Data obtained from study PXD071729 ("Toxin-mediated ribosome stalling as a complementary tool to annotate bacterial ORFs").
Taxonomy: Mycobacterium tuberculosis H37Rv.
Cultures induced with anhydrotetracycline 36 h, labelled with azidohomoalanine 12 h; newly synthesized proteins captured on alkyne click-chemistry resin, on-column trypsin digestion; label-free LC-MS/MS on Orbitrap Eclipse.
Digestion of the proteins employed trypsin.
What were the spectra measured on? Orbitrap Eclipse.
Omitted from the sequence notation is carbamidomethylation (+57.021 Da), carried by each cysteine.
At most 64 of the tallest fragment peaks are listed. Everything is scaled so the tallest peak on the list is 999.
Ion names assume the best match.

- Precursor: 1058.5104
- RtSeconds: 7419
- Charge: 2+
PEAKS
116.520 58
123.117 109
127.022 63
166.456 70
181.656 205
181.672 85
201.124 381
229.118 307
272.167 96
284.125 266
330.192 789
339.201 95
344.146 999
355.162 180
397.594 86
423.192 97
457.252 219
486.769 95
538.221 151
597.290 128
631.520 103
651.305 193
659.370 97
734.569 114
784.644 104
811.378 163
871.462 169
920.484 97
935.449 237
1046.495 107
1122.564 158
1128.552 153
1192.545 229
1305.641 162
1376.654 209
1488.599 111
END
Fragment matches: 423.192 = y3 +M[+15.9949]EK | 538.221 = y4 +D | 651.305 = y5 +I | 935.449 = y8 +GQV | 1192.545 = y10 +EQ | 1305.641 = y11 +L | 1376.654 = y12 +A | 229.118 = b2 +DL | 344.146 = b3 +D | 811.378 = b8 | 1046.495 = y9-NH3 | 1128.552 = y10-CH4SO | 201.124 = a2 | 284.125 = internal-PAD | 355.162 = internal-PADA | 597.290 = internal-PADALE
First choice: DLDLPADALEQGQVIDM[+15.9949]EK
Confidence in the match: confident, 99%
Molecular formula: C89H146N22O35S | Mass error: +1.0 ppm | Source protein: Possible bifunctional enzyme long-chain acyl-CoA synthase and lipase (Rv1683, O33185) | Taxon: Mycobacterium tuberculosis | Order not fixed by the main ion series: D1-L2, L4-D7, E10-Q11, G12-V14, M17-K19